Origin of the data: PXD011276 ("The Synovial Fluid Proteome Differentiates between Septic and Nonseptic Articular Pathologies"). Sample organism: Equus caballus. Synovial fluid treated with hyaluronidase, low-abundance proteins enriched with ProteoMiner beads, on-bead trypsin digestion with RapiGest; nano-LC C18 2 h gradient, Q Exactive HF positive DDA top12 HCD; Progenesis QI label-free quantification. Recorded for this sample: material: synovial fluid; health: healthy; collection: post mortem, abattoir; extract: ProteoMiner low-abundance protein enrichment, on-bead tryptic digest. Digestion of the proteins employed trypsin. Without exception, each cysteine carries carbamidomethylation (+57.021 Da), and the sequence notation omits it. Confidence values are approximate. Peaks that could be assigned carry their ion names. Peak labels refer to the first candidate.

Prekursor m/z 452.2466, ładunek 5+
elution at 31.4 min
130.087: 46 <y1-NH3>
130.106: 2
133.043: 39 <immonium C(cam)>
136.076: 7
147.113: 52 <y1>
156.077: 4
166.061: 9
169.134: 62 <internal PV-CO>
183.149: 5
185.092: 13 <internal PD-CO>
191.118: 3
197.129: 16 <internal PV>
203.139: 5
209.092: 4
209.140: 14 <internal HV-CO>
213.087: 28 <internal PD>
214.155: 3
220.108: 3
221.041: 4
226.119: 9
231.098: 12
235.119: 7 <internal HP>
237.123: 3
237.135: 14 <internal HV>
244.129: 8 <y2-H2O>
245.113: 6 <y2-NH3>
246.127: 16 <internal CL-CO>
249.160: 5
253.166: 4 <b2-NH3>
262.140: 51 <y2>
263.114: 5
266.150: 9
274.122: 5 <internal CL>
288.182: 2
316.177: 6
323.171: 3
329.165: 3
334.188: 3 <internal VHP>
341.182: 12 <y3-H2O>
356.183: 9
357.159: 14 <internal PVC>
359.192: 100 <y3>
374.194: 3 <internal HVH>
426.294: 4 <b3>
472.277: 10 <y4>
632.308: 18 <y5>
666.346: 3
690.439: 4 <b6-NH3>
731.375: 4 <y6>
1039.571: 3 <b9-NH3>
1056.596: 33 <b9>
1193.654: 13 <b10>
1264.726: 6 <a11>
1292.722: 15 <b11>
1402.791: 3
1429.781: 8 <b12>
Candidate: LRRPIAFSDHVHPVCLPDK (confident)
Modifications: only the fixed ones
Formula: C101H161N31O26S
Precursor error: +0.7 ppm
Bond coverage: 11 of 18
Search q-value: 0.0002
Precursor neutral mass: 2256.197 Da